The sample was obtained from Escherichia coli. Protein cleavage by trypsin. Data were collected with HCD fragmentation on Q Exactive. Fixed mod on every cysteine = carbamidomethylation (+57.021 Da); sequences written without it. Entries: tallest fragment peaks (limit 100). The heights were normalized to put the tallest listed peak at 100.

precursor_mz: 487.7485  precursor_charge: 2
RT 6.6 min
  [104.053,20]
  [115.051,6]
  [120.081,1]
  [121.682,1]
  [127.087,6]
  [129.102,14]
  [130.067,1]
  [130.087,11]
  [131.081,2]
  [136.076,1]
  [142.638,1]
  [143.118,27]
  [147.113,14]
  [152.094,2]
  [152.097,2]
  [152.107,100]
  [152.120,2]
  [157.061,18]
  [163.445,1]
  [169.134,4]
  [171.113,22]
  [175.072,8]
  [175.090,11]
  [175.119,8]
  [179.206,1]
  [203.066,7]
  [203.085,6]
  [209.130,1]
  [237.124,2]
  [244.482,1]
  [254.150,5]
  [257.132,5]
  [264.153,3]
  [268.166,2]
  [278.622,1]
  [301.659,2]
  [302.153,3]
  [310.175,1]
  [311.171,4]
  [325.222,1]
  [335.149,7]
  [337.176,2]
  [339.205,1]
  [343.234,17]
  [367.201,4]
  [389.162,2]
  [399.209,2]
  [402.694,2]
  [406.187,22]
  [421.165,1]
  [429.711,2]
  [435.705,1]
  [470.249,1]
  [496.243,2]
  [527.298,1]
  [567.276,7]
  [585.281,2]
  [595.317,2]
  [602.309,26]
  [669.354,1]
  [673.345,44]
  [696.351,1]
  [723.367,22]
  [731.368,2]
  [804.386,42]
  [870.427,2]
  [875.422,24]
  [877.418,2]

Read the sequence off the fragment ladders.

Since the precursor at m/z 487.7485 has charge 2+, its neutral mass is 973.482 Da.

y ladder as read from the C-terminus, with water plus a proton (19.018) as the base:
y1 175.119: +156.101 = R
y2 335.149: +160.030 = C(+57.02)
y3 406.187: +71.038 = A
y? 602.309: +196.122 = tentatively P + V, order unknown
y? 673.345: +71.036 = A
y? 804.386: +131.041 = M
y? 875.422: +71.036 = A
Step from the last y ion to MH+: 99.07 = V

The b series is read from the N-terminus and starts from a proton (1.007):
b2 171.113: +170.106 = tentatively A + V, or G + L/I, order unknown
b3 302.153: +131.040 = M

Combined: VAMA{196.122}ACR. These steps give only the mass of each gap.

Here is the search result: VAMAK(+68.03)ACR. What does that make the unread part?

- K(+68.03): calculated 196.121, observed 196.122
Peptide mass: 973.484 Da (calculated).

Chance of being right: 90%
What each peak is:
y1+ +R	175.119
y2+ +C	335.149
y3+ +A	406.187
y4+ +K(+68.03)	602.309
y4++	301.659
y5+ +A	673.345
y5++	337.176
y6+ +M	804.386
y6++	402.694
y7+ +A	875.422
b2+ +VA	171.113
b3+ +M	302.153
y3-NH3+	389.162
y4-NH3+	585.281
a2+	143.118
int(AM-CO)	175.090
int(AM)	203.085
int(AK(+68.03))	268.166
int(AK(+68.03)A)	339.205
int(MAK(+68.03))	399.209
M immonium	104.053